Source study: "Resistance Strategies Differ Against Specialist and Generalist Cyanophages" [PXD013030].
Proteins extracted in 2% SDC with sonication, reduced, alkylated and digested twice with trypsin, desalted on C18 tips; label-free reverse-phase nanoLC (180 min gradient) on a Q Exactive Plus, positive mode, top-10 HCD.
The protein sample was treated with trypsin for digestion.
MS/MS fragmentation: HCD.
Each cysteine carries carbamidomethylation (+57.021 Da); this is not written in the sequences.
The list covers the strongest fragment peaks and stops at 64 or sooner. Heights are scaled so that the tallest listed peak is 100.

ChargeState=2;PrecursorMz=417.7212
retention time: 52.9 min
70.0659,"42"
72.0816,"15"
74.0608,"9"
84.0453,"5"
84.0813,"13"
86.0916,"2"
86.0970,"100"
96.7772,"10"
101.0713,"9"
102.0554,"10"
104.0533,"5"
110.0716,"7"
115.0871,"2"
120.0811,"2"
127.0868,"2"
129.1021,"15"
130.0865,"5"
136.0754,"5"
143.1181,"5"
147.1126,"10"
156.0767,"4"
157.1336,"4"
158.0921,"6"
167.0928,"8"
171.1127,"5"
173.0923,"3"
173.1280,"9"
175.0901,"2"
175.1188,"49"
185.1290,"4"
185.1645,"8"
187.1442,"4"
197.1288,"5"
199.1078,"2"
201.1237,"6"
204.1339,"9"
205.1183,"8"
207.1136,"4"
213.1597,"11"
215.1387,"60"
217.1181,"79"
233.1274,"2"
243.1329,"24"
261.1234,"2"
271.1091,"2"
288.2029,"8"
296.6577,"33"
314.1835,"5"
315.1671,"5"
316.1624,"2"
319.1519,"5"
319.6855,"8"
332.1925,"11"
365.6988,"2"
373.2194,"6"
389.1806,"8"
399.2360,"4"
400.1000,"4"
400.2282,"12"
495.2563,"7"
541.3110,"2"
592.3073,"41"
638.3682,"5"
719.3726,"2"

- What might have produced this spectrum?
  LEPYQGK 99%

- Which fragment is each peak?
  70.0659 [P immonium] | 84.0453 [E-H2O immonium] | 84.0813 [K-NH3 immonium] | 86.0970 [L/I immonium] | 101.0713 [Q immonium] | 102.0554 [E immonium] | 129.1021 [y1-H2O] | 130.0865 [y1-NH3] | 136.0754 [Y immonium] | 147.1126 [y1] | 204.1339 [y2] | 215.1387 [a2] | 233.1274 [internal PY-CO] | 243.1329 [b2] | 261.1234 [internal PY] | 296.6577 [y5++] | 314.1835 [y3-H2O] | 315.1671 [y3-NH3] | 332.1925 [y3] | 389.1806 [internal PYQ] | 495.2563 [y4] | 592.3073 [y5]

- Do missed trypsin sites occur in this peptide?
  None were missed.

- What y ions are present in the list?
  y1, y2, y3, y4 and y5.

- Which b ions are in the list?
  b2.

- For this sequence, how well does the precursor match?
  Theoretical m/z 417.7214; mass error -0.6 ppm.